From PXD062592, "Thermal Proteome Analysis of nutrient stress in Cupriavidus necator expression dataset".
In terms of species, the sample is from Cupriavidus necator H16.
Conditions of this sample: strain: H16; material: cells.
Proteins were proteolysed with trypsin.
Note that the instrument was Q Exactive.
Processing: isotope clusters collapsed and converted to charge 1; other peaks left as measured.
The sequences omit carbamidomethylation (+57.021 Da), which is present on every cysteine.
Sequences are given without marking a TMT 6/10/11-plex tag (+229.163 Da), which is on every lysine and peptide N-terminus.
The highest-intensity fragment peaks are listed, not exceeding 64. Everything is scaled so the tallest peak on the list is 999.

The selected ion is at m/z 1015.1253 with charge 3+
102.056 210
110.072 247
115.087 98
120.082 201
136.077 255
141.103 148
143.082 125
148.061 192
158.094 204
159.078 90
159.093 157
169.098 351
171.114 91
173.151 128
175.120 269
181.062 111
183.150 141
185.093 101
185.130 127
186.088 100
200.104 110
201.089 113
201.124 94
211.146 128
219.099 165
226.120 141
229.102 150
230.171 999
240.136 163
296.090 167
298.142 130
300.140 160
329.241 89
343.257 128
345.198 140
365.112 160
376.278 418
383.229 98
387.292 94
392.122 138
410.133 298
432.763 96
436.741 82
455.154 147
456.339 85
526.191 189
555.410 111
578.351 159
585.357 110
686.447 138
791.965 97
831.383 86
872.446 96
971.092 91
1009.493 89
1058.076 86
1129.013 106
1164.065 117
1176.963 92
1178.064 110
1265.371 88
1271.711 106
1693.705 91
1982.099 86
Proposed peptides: no reliable match